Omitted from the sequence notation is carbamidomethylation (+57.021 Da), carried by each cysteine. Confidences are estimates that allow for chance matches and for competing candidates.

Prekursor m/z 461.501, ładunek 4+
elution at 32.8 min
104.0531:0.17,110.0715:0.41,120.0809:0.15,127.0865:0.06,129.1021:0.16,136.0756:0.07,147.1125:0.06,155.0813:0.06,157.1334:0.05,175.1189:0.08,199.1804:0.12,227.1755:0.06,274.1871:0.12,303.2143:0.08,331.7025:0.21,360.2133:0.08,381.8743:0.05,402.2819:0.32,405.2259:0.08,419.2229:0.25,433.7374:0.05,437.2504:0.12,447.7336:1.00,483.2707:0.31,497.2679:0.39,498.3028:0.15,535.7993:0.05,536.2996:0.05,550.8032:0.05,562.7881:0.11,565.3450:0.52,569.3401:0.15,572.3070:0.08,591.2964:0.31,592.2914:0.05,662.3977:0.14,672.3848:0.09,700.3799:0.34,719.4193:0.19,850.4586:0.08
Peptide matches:
1. IRIDAMHGVMGPYVRK (0.99)
Molecular formula: C81H135N25O20S2 | Calculated monoisotopic mass: 1841.9757 Da | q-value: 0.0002 | Protein: Phosphoglucomutase-like protein 5 (PGM5, Q15124) | Observed mass: 1841.975 Da | Stretches of unproven order: I1-D4
Peak labels:
- 147.1125: y1 +K
- 303.2143: y2 +R
- 402.2819: y3 +V
- 565.3450: y4 +Y
- 662.3977: y5 +P
- 331.7025: y5^2+
- 719.4193: y6 +G
- 360.2133: y6^2+
- 850.4586: y7 +M
- 572.3070: y10^2+ +HGV
- 381.8743: y10^3+
- 498.3028: b4
- 569.3401: b5 +A
- 700.3799: b6 +M
- 419.2229: b7^2+ +H
- 447.7336: b8^2+ +G
- 497.2679: b9^2+ +V
- 562.7881: b10^2+ +M
- 591.2964: b11^2+ +G
- 129.1021: y1-18
- 127.0865: b2-17^2+
- 672.3848: a6
- 155.0813: internal GP
- 104.0531: Imm-M
- 110.0715: Imm-H
- 136.0756: Imm-Y

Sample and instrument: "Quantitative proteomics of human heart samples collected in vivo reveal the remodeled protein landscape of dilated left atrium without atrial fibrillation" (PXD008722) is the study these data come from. Biological source: Homo sapiens. The sample was digested using trypsin. Spectra were recorded on Q Exactive using HCD fragmentation.